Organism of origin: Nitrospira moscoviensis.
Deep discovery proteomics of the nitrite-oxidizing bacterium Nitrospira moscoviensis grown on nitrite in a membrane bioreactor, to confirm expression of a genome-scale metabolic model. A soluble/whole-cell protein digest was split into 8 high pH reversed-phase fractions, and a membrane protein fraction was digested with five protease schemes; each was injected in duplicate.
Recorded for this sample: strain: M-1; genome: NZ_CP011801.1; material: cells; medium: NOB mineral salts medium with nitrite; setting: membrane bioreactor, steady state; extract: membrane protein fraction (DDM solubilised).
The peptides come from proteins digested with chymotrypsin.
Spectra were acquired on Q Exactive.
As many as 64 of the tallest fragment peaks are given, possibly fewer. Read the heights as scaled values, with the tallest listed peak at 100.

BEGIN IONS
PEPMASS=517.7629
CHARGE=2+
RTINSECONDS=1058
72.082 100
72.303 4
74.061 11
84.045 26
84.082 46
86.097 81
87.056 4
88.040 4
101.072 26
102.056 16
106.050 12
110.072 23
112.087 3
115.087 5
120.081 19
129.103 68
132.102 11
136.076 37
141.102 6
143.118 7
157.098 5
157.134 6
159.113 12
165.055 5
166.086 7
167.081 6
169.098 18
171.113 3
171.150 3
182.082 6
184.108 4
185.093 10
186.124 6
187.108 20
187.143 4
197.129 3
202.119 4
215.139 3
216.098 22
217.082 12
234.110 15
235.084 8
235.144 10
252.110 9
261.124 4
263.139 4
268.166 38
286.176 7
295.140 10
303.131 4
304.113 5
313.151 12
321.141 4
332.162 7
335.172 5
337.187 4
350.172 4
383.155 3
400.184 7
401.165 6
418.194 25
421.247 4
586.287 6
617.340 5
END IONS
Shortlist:
1. VSVYPAPSQS - secure
PTMs: none
Theoretical neutral mass: 1033.5080 Da
Mass error: +3.1 ppm
Matched intensity: 55%
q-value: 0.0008
From protein: Large ribosomal subunit protein bL27 (rpmA, A0A0K2G8Y6)
Protein positions: 78-87
Taxon: Nitrospira moscoviensis
Measured neutral mass: 1033.511 Da
Order taken from the database: V1-S2, P5-A6
Labelled peaks: imm(V) (72.08); b3-H2O (268.17); imm(Y) (136.08); imm(Q-NH3) (84.05); imm(Q) (101.07); y4 (418.19); y2-H2O (216.10); b2 (187.11); b2-H2O (169.10); y2 (234.11); y1 (106.05); y2-NH3 (217.08); a2 (159.11); internal-PSQ (313.15); internal-PSQ-H2O (295.14); internal-VY-CO (235.14); internal-PS (185.09); b3 (286.18); y4-H2O (400.18); internal-YPA (332.16); y4-NH3 (401.17); y6 (586.29); internal-PS-H2O (167.08); internal-PS-CO (157.10); y3-NH3 (304.11); b6 (617.34); internal-YP (261.12); internal-VY (263.14); y3 (321.14); y1-H2O (88.04); internal-SVY (350.17); y3-H2O (303.13)